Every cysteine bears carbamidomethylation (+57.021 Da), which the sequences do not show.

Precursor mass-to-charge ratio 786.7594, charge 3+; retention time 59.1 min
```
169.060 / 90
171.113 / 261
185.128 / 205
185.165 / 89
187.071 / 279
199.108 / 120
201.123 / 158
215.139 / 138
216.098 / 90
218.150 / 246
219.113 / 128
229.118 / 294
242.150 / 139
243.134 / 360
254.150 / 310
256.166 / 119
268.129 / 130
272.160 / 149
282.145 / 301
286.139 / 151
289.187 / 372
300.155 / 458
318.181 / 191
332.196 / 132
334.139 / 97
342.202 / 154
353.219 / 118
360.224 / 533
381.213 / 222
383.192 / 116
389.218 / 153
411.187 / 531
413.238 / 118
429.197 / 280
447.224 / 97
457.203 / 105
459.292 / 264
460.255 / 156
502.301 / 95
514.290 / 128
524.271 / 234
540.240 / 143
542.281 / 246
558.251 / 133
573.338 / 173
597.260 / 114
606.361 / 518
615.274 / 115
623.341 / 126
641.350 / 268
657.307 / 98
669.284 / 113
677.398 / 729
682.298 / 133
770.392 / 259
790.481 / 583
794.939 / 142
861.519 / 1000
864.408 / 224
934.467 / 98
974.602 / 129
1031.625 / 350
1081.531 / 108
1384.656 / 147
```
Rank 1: EGIELVEPTSGNTGIALAFVAAAK
Estimated probability: 0.99
Next best: none found
Chemical formula: C105H172N26O35 | Explained intensity: 82% | Taxon: Aliivibrio salmonicida | Observed mass: 2357.256 Da | Stretches of unproven order: E1-G2, P8-T13, A23-K24
Interpreted peaks:
169.060: b2-H2O
171.113: internal-GI
185.128: internal-IA
187.071: b2
199.108: internal-PT
201.123: y2-NH3
215.139: internal-IE-CO
216.098: internal-NT
218.150: y2
219.113: internal-AF
229.118: internal-VE
242.150: internal-GIA
243.134: internal-IE
256.166: internal-ALA
268.129: internal-PTS-H2O
272.160: a3
282.145: b3-H2O
286.139: internal-PTS
289.187: y3
300.155: b3
318.181: internal-AFV
332.196: internal-LAF
342.202: internal-ELV
360.224: y4
389.218: internal-AFVA
411.187: b4-H2O
413.238: internal-GIEL
429.197: b4
457.203: internal-PTSGN
459.292: y5
514.290: a5
524.271: b5-H2O
542.281: b5
558.251: internal-PTSGNT
606.361: y6
623.341: b6-H2O
641.350: b6
677.398: y7
770.392: b7
790.481: y8
794.939: y17 2+
861.519: y9
974.602: y10
1031.625: y11
1384.656: b14

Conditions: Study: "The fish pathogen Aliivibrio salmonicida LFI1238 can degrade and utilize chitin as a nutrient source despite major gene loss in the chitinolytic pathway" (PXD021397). The specimen is from Aliivibrio salmonicida LFI1238. Protein digestion was performed with trypsin. The fragmentation method was HCD, and the measurements were made on Q Exactive.